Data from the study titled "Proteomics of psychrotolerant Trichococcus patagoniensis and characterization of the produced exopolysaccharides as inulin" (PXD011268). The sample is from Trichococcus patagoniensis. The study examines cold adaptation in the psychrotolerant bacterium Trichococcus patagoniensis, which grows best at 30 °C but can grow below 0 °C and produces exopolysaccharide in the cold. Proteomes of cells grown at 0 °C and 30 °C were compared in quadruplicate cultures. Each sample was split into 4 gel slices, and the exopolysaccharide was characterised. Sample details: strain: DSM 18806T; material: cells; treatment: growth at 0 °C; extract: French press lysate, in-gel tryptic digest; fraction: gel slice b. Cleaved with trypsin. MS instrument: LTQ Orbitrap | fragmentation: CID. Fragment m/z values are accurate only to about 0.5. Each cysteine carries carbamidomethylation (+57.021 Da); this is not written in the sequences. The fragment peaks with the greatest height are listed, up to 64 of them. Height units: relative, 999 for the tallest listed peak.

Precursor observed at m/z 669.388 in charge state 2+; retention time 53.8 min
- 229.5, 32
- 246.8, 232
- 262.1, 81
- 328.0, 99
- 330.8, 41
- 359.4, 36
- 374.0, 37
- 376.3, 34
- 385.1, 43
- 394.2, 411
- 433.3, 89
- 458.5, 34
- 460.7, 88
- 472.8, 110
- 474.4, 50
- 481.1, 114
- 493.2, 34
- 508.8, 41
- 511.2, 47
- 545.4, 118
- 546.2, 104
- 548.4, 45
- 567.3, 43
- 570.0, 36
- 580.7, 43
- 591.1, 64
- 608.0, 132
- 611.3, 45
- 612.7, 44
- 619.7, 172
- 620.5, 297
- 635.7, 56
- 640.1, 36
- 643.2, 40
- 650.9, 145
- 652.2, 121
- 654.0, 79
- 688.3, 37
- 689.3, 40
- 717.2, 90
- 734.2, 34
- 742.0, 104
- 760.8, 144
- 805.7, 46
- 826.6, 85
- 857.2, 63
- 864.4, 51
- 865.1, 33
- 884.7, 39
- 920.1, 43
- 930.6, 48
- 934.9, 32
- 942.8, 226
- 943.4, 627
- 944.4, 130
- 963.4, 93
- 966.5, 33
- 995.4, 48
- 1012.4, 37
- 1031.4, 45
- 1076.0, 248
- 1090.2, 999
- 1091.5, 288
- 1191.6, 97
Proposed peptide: VM[Oxidation]FPLIFVLN[Deamidated]K (confidence 0.98)
Modifications: oxidation on M2 and deamidation on N10
Chemical formula: C66H104N12O15S
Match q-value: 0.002
Fragment matches: 246.8 b2, 262.1 y2, 394.2 b3, 472.8 y8 2+, 474.4 y4, 619.7 y10 2+, 689.3 a6, 717.2 b6, 734.2 y6, 864.4 b7, 963.4 b8, 1091.5 y9, 1191.6 b10